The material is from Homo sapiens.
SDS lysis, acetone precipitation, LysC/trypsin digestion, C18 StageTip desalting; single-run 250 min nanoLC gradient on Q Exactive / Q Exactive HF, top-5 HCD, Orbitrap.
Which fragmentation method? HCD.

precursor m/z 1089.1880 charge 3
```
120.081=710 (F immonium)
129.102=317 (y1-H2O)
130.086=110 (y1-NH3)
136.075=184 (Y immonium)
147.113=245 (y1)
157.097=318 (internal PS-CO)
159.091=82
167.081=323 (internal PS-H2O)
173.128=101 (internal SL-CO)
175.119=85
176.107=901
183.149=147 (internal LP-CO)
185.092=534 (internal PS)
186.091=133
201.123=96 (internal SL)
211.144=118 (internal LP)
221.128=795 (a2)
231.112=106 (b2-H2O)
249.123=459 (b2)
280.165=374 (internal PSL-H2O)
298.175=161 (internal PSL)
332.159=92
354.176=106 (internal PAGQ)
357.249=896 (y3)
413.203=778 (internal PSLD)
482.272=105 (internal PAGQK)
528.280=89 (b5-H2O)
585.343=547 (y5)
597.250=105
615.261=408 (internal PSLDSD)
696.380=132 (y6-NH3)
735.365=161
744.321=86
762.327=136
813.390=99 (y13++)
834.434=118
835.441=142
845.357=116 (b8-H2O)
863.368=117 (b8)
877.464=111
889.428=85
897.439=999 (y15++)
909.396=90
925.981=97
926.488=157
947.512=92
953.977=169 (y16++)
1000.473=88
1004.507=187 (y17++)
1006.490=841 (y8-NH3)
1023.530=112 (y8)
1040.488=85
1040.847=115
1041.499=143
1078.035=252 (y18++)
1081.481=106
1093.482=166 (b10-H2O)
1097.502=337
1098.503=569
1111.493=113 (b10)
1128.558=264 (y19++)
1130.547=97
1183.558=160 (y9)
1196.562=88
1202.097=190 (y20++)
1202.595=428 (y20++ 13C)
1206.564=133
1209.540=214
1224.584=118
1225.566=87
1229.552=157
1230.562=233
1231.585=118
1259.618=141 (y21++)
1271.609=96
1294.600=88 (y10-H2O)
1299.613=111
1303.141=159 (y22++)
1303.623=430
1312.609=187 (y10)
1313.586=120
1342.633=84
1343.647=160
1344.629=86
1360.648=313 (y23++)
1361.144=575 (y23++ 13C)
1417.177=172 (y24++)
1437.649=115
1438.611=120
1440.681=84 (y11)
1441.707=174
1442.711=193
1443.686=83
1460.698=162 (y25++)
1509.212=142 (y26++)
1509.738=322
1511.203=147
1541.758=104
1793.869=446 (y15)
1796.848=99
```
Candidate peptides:
* FTPSLDSDFTFTLPAGQKEC(cam)FYQPMPLK (0.99)
Modifications: carbamidomethylation on C20
Formula: C151H221N33O44S2
Matched intensity: 66%
Cleavages seen: 20 of 27
Organism: Homo sapiens
Observed mass: 3264.542 Da